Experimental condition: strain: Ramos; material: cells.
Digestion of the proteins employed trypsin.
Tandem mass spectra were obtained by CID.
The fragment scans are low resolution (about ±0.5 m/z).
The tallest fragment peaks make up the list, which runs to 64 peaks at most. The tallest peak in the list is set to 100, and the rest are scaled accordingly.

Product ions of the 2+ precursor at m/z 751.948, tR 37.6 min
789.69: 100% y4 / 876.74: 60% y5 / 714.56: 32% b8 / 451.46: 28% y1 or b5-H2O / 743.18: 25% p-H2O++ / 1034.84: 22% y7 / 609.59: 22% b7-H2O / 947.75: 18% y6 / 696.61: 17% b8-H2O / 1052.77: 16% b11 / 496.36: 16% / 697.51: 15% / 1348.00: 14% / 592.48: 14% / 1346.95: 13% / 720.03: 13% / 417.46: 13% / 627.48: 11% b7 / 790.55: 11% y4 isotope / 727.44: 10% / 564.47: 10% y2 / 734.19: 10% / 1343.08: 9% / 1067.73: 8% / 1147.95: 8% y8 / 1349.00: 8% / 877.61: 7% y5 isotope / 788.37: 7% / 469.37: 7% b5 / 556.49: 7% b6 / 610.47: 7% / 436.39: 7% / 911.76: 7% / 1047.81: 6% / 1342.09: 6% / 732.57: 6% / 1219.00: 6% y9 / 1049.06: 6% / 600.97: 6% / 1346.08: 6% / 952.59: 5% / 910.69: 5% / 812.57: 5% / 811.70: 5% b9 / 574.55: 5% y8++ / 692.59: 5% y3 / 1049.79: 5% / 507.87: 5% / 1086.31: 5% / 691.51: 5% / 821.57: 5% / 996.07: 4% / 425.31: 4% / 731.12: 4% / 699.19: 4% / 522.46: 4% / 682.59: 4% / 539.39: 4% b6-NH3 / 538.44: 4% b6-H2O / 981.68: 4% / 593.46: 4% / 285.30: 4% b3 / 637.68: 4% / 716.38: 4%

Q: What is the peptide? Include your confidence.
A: NAVALSASPQLK(+304.21)
How sure: secure

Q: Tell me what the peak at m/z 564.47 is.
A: For m/z 564.47, the assignment is y2: the last 2 residues (LK), charge 1+.

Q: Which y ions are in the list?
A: y2, y3, y4, y5, y6, y7, y8 and y9.

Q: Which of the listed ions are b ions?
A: b3, b5, b6, b7, b8, b9 and b11.

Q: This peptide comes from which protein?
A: DNA topoisomerase 2-binding protein 1 (TOPBP1, Q92547), residues 881 to 892.